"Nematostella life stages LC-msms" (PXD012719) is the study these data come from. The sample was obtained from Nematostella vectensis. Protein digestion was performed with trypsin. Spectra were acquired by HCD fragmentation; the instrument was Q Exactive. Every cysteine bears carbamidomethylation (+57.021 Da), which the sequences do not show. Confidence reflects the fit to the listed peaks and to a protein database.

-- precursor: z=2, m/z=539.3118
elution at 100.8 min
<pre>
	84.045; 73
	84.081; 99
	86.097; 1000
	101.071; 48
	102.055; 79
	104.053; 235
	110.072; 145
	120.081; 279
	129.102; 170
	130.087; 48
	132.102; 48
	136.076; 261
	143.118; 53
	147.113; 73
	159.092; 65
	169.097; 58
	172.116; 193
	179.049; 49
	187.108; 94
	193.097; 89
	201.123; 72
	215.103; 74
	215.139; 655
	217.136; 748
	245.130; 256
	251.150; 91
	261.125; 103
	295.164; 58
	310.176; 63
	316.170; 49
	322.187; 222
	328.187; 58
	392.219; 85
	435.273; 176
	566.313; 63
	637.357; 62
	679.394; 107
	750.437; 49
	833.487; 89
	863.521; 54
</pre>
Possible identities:
#1 VDLLIDVYK - almost certain, 99%
PTMs: none
Formula: C51H84N10O15
Theoretical neutral mass: 1076.6118 Da
Explained intensity: 35%
Bond coverage: 5 of 8
Observed mass: 1076.609 Da
Order not shown by the fragments: V1-D2, I5-V7
Marked peaks:
<pre>
	84.045; 73 [none]
	84.081; 99 [imm(K-NH3)]
	86.097; 1000 [imm(L/I)]
	101.071; 48 [none]
	102.055; 79 [none]
	104.053; 235 [none]
	110.072; 145 [none]
	120.081; 279 [none]
	129.102; 170 [y1-H2O]
	130.087; 48 [y1-NH3]
	132.102; 48 [none]
	136.076; 261 [imm(Y)]
	143.118; 53 [none]
	147.113; 73 [y1]
	159.092; 65 [none]
	169.097; 58 [none]
	172.116; 193 [none]
	179.049; 49 [none]
	187.108; 94 [a2]
	193.097; 89 [none]
	201.123; 72 [none]
	215.103; 74 [b2]
	215.139; 655 [none]
	217.136; 748 [none]
	245.130; 256 [none]
	251.150; 91 [none]
	261.125; 103 [none]
	295.164; 58 [none]
	310.176; 63 [y2]
	316.170; 49 [none]
	322.187; 222 [none]
	328.187; 58 [b3]
	392.219; 85 [y3-NH3]
	435.273; 176 [none]
	566.313; 63 [none]
	637.357; 62 [y5]
	679.394; 107 [none]
	750.437; 49 [y6]
	833.487; 89 [none]
	863.521; 54 [y7]
</pre>